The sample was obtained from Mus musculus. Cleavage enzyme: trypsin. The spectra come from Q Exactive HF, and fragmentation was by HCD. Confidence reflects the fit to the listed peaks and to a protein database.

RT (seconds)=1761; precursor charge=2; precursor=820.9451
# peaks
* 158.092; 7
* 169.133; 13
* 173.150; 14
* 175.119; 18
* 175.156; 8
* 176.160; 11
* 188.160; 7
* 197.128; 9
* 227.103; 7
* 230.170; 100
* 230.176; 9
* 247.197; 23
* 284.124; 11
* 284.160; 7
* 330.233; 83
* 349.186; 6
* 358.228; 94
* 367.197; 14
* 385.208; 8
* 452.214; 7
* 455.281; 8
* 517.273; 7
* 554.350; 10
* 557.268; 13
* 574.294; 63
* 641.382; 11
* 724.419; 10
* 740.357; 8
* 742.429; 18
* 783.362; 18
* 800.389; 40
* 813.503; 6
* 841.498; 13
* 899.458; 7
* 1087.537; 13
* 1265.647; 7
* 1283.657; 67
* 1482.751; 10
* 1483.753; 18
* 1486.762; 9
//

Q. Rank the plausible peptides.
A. [TMT6plex]-QPVSTVPEGPASSR (confident, 99%)

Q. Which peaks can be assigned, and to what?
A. {"158.092": "y1-NH3+", "169.133": "internal-PV-CO", "175.119": "y1+", "197.128": "internal-PV", "227.103": "internal-PE", "230.170": "cleaved tag", "284.124": "internal-PEG", "284.160": "internal-PVS", "330.233": "a1+", "349.186": "y3+", "358.228": "b1+", "385.208": "internal-PVST", "452.214": "internal-PEGPA", "455.281": "b2+", "517.273": "y5+", "554.350": "b3+", "557.268": "y6-NH3+", "574.294": "y6+", "641.382": "b4+", "724.419": "b5-H2O+", "742.429": "b5+", "783.362": "y8-NH3+", "800.389": "y8+", "813.503": "a6+", "841.498": "b6+", "899.458": "y9+", "1087.537": "y11+", "1265.647": "y13-H2O+", "1283.657": "y13+"}

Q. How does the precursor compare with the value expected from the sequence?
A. From the calculated m/z, 820.9439, an error of +1.5 ppm follows.